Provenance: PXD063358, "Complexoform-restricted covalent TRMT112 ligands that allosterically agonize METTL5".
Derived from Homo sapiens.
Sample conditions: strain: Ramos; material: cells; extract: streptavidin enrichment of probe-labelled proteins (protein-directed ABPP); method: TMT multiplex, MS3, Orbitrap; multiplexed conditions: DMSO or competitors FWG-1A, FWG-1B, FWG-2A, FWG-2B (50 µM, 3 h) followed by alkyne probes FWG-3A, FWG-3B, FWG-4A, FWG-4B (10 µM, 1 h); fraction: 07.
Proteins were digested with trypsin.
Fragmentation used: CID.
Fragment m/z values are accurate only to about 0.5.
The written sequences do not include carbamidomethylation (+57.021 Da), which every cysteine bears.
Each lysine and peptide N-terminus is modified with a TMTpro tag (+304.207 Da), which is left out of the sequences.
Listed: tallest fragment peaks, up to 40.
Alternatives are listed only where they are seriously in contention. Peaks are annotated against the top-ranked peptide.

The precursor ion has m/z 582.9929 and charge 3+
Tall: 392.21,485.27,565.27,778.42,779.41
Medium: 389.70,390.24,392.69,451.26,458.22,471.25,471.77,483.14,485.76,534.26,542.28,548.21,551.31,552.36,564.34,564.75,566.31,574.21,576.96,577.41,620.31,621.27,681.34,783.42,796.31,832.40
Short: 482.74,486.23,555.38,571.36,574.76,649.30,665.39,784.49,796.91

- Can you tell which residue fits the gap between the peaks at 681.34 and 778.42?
  The difference is 97.08, which corresponds to proline (P), residue mass 97.05.

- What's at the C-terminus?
  Lysine, symbol K.

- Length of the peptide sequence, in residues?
  9 residues.

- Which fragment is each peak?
  y4²⁺ (389.70), b4²⁺ (392.21), y1 (451.26), y5²⁺ (482.74), b5²⁺ (485.27), y8²⁺ (665.39), y3 (681.34), y4 (778.42), y4 isotope (779.41), b4 (783.42), b4 isotope (784.49)

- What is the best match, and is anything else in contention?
  ILHDWPDDK, near certain, 99%

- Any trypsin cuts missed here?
  None were missed.

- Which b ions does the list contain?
  b4 and b5.